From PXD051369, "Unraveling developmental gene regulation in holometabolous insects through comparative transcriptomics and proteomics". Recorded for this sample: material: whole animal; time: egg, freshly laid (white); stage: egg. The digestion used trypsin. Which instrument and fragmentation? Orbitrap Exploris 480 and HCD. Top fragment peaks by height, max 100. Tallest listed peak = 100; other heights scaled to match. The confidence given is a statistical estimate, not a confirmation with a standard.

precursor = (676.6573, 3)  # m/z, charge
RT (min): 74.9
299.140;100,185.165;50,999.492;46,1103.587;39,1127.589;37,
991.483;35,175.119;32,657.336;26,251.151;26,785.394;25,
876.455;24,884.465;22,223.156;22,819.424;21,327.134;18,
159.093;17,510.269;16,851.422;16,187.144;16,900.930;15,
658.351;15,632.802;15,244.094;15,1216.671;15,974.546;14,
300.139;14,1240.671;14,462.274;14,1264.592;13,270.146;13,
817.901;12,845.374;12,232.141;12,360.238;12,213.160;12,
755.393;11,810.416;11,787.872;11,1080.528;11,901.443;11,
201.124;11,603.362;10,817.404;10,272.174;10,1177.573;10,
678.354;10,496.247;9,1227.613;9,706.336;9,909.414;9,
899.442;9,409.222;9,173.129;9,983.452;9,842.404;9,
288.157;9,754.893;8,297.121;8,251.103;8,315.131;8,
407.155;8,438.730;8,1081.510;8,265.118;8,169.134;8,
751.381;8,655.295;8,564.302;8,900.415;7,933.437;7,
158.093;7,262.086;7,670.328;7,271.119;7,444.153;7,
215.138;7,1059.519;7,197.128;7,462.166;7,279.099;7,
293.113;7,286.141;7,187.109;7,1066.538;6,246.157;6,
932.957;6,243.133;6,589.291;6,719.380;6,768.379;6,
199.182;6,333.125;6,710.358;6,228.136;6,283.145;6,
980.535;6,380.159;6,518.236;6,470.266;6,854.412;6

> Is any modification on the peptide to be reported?
Yes. Modification list: oxidation on M6.

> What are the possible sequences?
YYEANM(+15.99)IKDVQFTYAR, probability 0.99

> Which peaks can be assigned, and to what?
175.119 y1
246.157 y2
409.222 y3
510.269 y4
657.336 y5
785.394 y6
884.465 y7
999.492 y8
1127.589 y9
564.302 y9(2+)
1240.671 y10
751.381 y12(2+)
851.422 y14(2+)
932.957 y15(2+)
327.134 b2
158.093 y1-NH3
768.379 y6-NH3
719.380 y12-CH4SO(2+)
819.424 y14-CH4SO(2+)
842.404 y14-H2O(2+)
299.140 a2
297.121 internal EAN-H2O
315.131 internal EAN
333.125 internal ANM(+15.99)
462.166 internal EANM(+15.99)

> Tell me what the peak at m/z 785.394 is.
m/z 785.394 is labelled y6, which refers to the last 6 residues (QFTYAR), charge 1+.

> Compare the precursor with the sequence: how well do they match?
With a calculated m/z of 676.6559, the error comes to +2.1 ppm.

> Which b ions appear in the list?
b2.

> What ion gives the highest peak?
The peak at m/z 299.140 is the ion a2, which here means the first 2 residues (YY), charge 1+, minus CO.